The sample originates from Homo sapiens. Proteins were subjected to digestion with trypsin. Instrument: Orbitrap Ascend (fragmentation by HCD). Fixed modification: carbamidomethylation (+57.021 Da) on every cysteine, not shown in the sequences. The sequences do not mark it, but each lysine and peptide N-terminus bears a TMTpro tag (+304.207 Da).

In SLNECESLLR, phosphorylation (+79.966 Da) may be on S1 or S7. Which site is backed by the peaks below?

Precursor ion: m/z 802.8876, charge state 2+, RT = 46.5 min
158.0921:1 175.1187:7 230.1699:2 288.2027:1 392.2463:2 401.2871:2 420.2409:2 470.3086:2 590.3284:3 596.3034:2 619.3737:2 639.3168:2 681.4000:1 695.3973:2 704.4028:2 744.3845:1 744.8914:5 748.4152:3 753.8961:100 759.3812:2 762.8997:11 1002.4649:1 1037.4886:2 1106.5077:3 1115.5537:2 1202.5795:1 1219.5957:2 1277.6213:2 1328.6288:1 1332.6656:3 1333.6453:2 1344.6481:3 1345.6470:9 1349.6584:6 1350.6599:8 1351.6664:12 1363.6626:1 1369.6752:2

For b1+ at 392.2463, b3+ at 619.3737 and b4+ at 748.4152, S7 gives a match and placement on S1 gives none. Site assignment: S7 (SLNECES(ph)LLR).

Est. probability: 99%
Annotated peaks: 753.90 = prec-H3PO4++; 175.12 = y1+; 748.42 = b4+; 1106.51 = b7-H3PO4+; 759.38 = y6-H3PO4+; 1219.60 = b8-H3PO4+; 401.29 = y3+; 392.25 = b1+; 470.31 = y4-H3PO4+; 619.37 = b3+; 1115.55 = y9-H3PO4+; 1037.49 = b6+; 1002.46 = y8-H3PO4+; 158.09 = y1-NH3+; 288.20 = y2+